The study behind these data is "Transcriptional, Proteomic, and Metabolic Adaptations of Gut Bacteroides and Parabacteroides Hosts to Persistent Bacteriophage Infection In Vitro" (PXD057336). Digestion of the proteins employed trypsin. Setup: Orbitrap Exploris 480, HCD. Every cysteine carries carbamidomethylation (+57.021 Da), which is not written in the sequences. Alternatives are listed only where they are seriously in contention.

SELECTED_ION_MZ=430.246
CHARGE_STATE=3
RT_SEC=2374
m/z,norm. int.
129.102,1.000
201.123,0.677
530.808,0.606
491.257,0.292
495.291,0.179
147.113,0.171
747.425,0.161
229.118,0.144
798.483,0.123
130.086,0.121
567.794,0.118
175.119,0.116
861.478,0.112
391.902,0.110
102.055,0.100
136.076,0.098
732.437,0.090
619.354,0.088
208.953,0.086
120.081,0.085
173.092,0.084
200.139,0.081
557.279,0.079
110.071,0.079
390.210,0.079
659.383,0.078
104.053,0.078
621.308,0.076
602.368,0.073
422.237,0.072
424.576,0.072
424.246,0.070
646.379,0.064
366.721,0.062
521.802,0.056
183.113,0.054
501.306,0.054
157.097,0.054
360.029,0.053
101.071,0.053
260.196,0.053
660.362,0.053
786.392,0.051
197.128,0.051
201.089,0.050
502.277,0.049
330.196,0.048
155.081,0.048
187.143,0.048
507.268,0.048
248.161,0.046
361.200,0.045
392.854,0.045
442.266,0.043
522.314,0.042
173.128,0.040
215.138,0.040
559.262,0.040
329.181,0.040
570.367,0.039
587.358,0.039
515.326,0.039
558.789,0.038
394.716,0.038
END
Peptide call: DLAKELKTNTR, 99%
Mods: none | Elemental formula: C54H97N17O19 | Intensity explained: 44% | Bonds covered: 9 of 10 | Measured neutral mass: 1287.716 Da | Order not fixed by the main ion series: N9-T10
Annotation:
| m/z | ion |
|---|---|
| 175.119 | y1 |
| 390.210 | y3 |
| 491.257 | y4 |
| 619.354 | y5 |
| 732.437 | y6 |
| 366.721 | y6^2 |
| 861.478 | y7 |
| 495.291 | y8^2 |
| 530.808 | y9^2 |
| 587.358 | y10^2 |
| 391.902 | y10^3 |
| 229.118 | b2 |
| 422.237 | y7-18^2 |
| 521.802 | y9-18^2 |
| 201.123 | a2 |
| 424.246 | prec-18^3 |
| 200.139 | internal AK |
| 329.181 | internal AKE |
| 442.266 | internal LAKE |
| 102.055 | immonium E |